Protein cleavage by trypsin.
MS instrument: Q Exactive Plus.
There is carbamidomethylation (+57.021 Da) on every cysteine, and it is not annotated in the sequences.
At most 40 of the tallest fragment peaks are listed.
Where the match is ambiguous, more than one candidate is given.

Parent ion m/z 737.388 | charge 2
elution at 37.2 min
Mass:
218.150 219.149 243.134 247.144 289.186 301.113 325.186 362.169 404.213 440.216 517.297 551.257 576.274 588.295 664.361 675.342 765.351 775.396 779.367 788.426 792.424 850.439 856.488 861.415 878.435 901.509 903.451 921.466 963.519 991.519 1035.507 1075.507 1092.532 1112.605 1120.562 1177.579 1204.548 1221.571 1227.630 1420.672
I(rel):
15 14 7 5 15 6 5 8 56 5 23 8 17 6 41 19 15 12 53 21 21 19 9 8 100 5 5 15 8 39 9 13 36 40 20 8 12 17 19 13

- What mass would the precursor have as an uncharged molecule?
  Taking the proton mass 1.00728 off the m/z and then multiplying by 2 gives 1472.761 Da.

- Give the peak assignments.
  m/z 576.274: y5
m/z 675.342: y6 +V
m/z 788.426: y7 +L
m/z 901.509: y8 +L
m/z 1112.605: y10 +PN
m/z 1227.630: y11 +D
m/z 247.144: b2 +FV
m/z 362.169: b3 +D
m/z 219.149: a2

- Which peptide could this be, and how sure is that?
  FVDPNLLVGNETR
Match confidence: very strong

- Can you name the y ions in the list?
  y5, y6, y7, y8, y10 and y11.

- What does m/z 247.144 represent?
  mz=247.144; ion=b2; description=the first 2 residues (FV), charge 1+